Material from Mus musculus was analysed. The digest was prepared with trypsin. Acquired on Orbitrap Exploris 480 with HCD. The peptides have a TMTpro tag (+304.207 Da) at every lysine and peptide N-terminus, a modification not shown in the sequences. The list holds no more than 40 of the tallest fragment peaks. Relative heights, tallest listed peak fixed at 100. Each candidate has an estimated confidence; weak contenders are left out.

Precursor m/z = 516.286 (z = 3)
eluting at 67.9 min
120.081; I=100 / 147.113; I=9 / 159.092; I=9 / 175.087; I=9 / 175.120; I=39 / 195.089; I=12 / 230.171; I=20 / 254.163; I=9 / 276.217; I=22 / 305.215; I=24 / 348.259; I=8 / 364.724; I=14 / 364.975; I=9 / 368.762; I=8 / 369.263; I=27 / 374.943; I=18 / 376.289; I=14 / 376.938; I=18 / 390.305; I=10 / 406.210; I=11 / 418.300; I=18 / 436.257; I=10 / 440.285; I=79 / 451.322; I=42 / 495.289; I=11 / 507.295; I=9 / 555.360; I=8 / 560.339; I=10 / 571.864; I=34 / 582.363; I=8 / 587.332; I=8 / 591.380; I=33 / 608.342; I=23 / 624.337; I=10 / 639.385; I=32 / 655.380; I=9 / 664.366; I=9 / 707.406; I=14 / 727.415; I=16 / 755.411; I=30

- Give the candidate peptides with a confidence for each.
  MATFHGM[+15.9949]K
Confidence: fairly confident

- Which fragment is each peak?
  m/z 451.322: y1
m/z 655.380: y3
m/z 436.257: b1
m/z 507.295: b2
m/z 608.342: b3
m/z 755.411: b4
m/z 591.380: y3-64
m/z 727.415: a4
m/z 120.081: F immonium
m/z 305.215: whole tag